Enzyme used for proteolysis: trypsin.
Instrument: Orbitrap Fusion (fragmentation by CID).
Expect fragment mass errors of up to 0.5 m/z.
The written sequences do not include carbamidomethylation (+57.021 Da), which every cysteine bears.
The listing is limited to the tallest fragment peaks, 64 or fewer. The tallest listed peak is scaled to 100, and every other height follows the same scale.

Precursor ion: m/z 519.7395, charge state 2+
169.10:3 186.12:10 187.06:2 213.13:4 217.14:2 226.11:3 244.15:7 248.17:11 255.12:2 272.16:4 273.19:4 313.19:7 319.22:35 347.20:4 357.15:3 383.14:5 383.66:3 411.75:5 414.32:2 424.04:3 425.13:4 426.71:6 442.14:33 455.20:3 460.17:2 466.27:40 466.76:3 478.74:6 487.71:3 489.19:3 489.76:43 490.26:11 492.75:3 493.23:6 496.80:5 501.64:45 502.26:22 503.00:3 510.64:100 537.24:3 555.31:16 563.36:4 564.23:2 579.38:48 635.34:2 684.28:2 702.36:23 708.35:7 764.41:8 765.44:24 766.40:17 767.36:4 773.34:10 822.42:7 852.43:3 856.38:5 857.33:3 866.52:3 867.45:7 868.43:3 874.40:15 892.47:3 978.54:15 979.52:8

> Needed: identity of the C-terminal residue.
Lysine, K.

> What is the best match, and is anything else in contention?
#1 ESNELM(+15.99)ATK, 99%

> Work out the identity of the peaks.
b2 (217.14), y2 (248.17), b3-H2O (313.19), y3 (319.22), y7++ (411.75), b4-H2O (442.14), y8++ (455.20), b4 (460.17), y4 (466.27), prec-H2O++ (510.64), b5-H2O (555.31), y5 (579.38), b6-H2O (702.36), y6 (708.35), b7-H2O (773.34), y7 (822.42), b8-H2O (874.40)

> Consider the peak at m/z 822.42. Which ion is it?
m/z: 822.42 | Ion: y7 | Description: the last 7 residues (NELMATK), charge 1+

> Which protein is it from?
Triosephosphate isomerase (AB1Y20_020169, A0AB34JWJ5), residues 110 to 118.

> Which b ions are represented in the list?
b2 and b4.